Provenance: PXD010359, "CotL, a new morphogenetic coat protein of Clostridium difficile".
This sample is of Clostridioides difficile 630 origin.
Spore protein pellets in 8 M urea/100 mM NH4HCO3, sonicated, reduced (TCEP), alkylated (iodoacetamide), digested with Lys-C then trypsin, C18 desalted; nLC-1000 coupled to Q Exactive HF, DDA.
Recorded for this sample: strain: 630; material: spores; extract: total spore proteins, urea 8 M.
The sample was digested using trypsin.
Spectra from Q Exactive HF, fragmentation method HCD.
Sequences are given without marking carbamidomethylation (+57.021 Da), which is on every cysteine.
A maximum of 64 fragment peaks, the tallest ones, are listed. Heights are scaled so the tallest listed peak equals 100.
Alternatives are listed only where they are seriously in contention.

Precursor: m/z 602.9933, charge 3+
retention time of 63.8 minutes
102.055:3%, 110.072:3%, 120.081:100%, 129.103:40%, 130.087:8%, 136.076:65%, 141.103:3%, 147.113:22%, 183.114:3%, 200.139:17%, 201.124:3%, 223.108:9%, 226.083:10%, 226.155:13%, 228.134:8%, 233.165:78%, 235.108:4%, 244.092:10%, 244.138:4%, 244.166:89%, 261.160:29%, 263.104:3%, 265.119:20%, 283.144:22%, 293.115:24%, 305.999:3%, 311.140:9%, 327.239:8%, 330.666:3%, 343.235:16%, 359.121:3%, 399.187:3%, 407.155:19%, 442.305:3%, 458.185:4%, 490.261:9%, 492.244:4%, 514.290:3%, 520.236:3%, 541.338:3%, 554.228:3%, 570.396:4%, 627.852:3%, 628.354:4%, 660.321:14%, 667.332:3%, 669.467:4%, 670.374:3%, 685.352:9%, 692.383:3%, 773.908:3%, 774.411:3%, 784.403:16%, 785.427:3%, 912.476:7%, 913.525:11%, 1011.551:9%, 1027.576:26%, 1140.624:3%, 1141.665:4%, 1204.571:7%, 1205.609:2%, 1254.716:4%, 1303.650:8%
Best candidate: IFYENINEDVKVVPK - 99%
Intensity explained: 83% | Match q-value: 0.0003 | From protein: DNA helicase, UvrD/REP type (CD630_13300, Q18BJ7) | Position in protein: 22-36
Peak identities: 102.055 = immonium E, 120.081 = immonium F, 129.103 = y1-H2O, 130.087 = y1-NH3, 136.076 = immonium Y, 147.113 = y1, 200.139 = int. NI-CO, 226.083 = int. EN-H2O, 226.155 = y2-H2O, 228.134 = int. NI, 233.165 = a2, 244.092 = int. EN, 244.166 = y2, 261.160 = b2, 265.119 = int. YE-CO, 283.144 = int. FY-CO, 293.115 = int. YE, 311.140 = int. FY, 327.239 = int. VKV, 343.235 = y3, 359.121 = int. NED, 407.155 = int. YEN, 442.305 = y4, 458.185 = int. NEDV, 514.290 = y9++, 554.228 = int. FYEN, 570.396 = y5, 627.852 = y11++, 628.354 = y11++ 13C, 669.467 = y6, 692.383 = y12++, 773.908 = y13++, 774.411 = y13++ 13C, 913.525 = y8, 1027.576 = y9, 1254.716 = y11